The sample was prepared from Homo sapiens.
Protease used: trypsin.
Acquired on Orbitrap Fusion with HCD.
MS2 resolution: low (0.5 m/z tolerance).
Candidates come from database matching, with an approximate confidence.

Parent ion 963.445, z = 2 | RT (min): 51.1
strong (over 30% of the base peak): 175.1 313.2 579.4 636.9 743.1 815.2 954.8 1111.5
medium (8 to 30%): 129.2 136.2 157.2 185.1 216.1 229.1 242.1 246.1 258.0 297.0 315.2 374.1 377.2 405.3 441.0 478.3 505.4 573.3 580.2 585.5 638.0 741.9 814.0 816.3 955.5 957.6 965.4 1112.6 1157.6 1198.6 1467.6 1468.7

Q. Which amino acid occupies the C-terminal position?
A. Arginine (R)

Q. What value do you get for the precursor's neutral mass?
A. Neutral mass = 2 × (m/z − 1.00728) = 1924.875 Da.

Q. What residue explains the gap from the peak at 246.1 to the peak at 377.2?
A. The gap amounts to 131.1; the matching residue is methionine (M) at residue mass 131.0.

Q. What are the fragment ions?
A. 175.1: y1 +R; 246.1: y2 +A; 377.2: y3 +M; 815.2: y6 +YFQ; 1157.6: y9 +ARD; 579.4: y9++; 636.9: y10++ +D; 743.1: y12++ +PD; 185.1: b2 +AI; 313.2: b3 +Q; 1111.5: b10; 229.1: y2-NH3; 1467.6: y12-NH3; 157.2: a2; 954.8: p-H2O++; 136.2: imm(Y); 816.3: y6 isotope; 1112.6: b10 isotope; 1468.7: y12-NH3 isotope

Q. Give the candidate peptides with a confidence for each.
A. AIQEPDDARDYFQMAR (confidence 99%)

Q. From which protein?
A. Dual specificity protein kinase TTK (TTK, P33981), residues 121 to 136.

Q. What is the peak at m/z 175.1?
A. m/z 175.1: y1, the last residue (R), charge 1+.

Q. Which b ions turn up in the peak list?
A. b2, b3 and b10.

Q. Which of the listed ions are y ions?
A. y1, y2, y3, y6, y9, y10 and y12.